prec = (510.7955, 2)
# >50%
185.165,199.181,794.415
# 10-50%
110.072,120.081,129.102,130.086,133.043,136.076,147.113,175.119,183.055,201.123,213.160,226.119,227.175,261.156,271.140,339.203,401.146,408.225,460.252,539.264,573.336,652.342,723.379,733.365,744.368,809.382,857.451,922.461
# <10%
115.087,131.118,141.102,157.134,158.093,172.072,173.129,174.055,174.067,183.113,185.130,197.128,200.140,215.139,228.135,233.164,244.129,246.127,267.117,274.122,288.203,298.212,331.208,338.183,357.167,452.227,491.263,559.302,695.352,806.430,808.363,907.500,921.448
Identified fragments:
- y1 +R, 175.119
- y2 +Y, 338.183
- y3 +N, 452.227
- y5 +SL, 652.342
- y6 +A, 723.379
- y7 +A, 794.415
- y8 +L, 907.500
- b2 +LL, 227.175
- b3 +A, 298.212
- y1-17, 158.093
- a2, 199.181
- imm(Y), 136.076
Proposed sequence: LLAASLNYR 0.99
Molecular formula: C46H77N13O13 | Calculated monoisotopic mass: 1019.5764 Da | Precursor mass error: +0.1 ppm | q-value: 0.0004 | Residues whose order the peaks leave open: S5-L6

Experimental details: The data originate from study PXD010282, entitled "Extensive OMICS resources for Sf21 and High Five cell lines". Organisms in this study: Spodoptera frugiperda and Trichoplusia ni. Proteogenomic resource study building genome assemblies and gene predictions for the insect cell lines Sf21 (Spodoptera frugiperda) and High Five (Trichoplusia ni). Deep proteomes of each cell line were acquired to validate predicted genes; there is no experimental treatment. Recorded for this sample: strain: Sf21; material: cells; extract: tryptic peptides, high pH reversed-phase prefractionated; method: MaxQuant Andromeda peak list, HCD FTMS. Protein cleavage by trypsin. Where isotope peaks gave a fragment's charge, it was converted to its singly charged m/z.